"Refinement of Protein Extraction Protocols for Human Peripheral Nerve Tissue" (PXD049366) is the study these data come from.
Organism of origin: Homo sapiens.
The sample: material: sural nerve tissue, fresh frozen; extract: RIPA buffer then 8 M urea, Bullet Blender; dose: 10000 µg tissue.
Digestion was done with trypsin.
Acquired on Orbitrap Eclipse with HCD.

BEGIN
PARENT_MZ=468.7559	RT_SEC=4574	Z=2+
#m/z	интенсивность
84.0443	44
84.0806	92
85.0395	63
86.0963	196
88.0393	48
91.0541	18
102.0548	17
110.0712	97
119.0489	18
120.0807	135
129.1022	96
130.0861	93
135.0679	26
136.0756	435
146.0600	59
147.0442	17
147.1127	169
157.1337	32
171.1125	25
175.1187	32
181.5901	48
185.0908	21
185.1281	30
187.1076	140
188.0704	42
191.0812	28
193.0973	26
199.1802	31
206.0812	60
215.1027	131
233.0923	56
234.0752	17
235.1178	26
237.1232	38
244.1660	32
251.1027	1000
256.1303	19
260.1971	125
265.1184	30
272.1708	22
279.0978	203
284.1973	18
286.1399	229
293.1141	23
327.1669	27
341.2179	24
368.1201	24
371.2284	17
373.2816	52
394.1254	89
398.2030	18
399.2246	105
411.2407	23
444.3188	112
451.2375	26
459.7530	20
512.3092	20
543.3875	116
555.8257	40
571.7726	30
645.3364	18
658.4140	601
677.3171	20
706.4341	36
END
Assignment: DYDVALIK
Confidence: high, 99%
Also possible: none found
Theoretical neutral mass: 935.4964 Da; Share of listed intensity explained: 76%; Cleavages seen: 7 of 7; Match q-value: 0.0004; Source protein: Complement factor B (CFB, P00751); Position in protein: 574-581; Species: Homo sapiens; Observed mass: 935.497 Da; Order not shown by the fragments: none
What each peak is:
  251.1027 a2
  658.4140 y6
  136.0756 imm(Y)
  286.1399 int. DVA
  279.0978 b2
  86.0963 imm(L/I)
  147.1127 y1
  187.1076 int. DV-CO
  215.1027 int. DV
  260.1971 y2
  543.3875 y5
  444.3188 y4
  399.2246 int. DVAL
  129.1022 y1-H2O
  130.0861 y1-NH3
  84.0806 imm(K-NH3)
  394.1254 b3
  373.2816 y3
  88.0393 a1
  157.1337 int. AL-CO
  185.1281 int. AL
  171.1125 int. VA
  411.2407 y7^2
  459.7530 p-H2O^2
  677.3171 b6
  284.1973 int. VAL